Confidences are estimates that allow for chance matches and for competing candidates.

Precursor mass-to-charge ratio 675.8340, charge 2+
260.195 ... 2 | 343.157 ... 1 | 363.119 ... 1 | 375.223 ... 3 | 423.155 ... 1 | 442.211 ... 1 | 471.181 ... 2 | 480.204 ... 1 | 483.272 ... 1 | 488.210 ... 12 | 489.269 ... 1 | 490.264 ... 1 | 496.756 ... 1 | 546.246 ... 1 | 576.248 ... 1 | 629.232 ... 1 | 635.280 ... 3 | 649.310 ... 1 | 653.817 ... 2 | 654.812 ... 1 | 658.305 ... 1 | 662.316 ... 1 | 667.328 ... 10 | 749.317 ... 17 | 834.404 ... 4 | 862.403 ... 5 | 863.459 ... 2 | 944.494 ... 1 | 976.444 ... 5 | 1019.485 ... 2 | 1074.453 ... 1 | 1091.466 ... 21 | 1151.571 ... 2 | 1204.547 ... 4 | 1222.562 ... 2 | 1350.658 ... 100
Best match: RDTDFNINDLK
Confidence: 99%
Chemical formula: C57H91N17O21 | Calculated monoisotopic mass: 1349.6575 Da | Mass error: -3.0 ppm | Share of listed intensity explained: 88% | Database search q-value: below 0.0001 | Protein: Serotransferrin (LOC113115492, A0A6P6R004) | Measured neutral mass: 1349.653 Da | Order not shown by the fragments: R1-D4
Annotation: precursor (1350.658); b9 (1091.466); b6 (749.317); b4 (488.210); precursor-17^2+ (667.328); b8 (976.444); b7 (862.403); b10 (1204.547); a7 (834.404); y3 (375.223); b5 (635.280); y7 (863.459); y2 (260.195); b4-17 (471.181); y4 (489.269); b9-17 (1074.453); b9^2+ (546.246)

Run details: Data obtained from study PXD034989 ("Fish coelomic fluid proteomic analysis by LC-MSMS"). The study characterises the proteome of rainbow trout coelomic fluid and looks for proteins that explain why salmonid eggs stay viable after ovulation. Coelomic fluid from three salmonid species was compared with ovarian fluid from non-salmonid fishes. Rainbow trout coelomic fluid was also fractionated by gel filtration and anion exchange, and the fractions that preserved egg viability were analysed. Proteolysis: trypsin. Data were collected on timsTOF Pro.